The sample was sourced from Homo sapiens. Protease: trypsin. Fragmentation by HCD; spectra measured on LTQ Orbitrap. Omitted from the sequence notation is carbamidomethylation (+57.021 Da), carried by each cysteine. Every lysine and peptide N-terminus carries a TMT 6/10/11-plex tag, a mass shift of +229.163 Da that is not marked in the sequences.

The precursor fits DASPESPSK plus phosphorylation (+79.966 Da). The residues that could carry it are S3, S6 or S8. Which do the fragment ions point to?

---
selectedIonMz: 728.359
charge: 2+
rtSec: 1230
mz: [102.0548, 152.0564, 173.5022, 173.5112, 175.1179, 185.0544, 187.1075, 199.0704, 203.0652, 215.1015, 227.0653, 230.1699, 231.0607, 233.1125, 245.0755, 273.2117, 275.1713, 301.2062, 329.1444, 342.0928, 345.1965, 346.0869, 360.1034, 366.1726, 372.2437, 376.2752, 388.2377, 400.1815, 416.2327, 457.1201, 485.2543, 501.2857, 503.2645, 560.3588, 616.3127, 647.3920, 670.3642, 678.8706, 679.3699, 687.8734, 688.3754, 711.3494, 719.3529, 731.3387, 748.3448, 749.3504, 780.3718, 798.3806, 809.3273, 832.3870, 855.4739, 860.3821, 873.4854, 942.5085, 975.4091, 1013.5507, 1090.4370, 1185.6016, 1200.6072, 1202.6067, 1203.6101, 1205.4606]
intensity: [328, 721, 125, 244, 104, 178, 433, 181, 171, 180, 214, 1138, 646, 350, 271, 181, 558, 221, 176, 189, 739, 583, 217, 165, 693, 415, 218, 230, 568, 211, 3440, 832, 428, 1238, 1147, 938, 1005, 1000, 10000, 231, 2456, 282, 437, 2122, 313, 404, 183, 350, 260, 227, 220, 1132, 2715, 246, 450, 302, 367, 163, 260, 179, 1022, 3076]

Evidence: y4 at 647.3920, b5 at 809.3273 and y6 at 873.4854. Fits S3. Does not fit S6. The fragment evidence, y3 at 560.3588, y4 at 647.3920 and y6 at 873.4854, agrees with S3 but not with S8. The modification is on S3: DAS(ph)PESPSK.

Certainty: high
Fragment ions:
* 679.37 = parent-H3PO4 2+
* 485.25 = b3-H3PO4
* 873.49 = y6
* 560.36 = y3
* 230.17 = whole tag
* 647.39 = y4
* 345.20 = b1
* 416.23 = b2
* 975.41 = b7-H2O
* 719.35 = parent-H2O 2+
* 376.28 = y1
* 798.38 = b6-H3PO4
* 102.05 = imm. E
* 1013.55 = y8-H3PO4
* 711.35 = b5-H3PO4
* 809.33 = b5
* 942.51 = y7-H3PO4
* 855.47 = y6-H2O
* 388.24 = a2